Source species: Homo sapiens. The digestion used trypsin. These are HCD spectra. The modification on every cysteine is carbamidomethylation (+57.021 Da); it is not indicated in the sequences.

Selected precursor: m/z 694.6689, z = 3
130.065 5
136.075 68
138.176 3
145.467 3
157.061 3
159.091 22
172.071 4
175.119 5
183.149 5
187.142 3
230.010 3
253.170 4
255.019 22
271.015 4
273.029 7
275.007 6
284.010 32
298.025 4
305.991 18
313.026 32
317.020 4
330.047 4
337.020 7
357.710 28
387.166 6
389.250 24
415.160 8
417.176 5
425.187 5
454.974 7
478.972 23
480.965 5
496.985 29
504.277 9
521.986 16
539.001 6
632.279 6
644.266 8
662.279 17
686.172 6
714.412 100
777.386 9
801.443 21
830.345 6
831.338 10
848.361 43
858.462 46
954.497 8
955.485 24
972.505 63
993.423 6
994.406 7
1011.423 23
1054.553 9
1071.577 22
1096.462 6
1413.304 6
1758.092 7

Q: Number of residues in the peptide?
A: Residues: 18.

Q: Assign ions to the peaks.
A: {"y1 +R": 175.119, "y3 +TL": 389.250, "y4 +D": 504.277, "y6 +PI": 714.412, "y6 2+": 357.710, "y7 +S": 801.443, "y8 +G": 858.462, "y9 +N": 972.505, "y10 +V": 1071.577, "b6": 662.279, "b7 +W": 848.361, "b8 +Y": 1011.423, "y9-H2O": 954.497, "y9-NH3": 955.485, "y10-NH3": 1054.553, "b4-NH3": 415.160, "b6-H2O": 644.266, "b7-H2O": 830.345, "b7-NH3": 831.338, "int. NG": 172.071, "int. TEW": 417.176, "immonium Y": 136.075, "immonium W": 159.091}

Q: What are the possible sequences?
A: QM(+15.99)GVTEWYVNGSPIDTLR (prob. 0.99)

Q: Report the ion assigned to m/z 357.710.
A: Ion y6 2+ is the peak at m/z 357.710: the last 6 residues (PIDTLR), charge 2+.

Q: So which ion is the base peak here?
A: m/z 714.412 corresponds to y6, i.e. the last 6 residues (PIDTLR), charge 1+.

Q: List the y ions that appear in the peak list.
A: y1, y3, y4, y6, y7, y8, y9 and y10.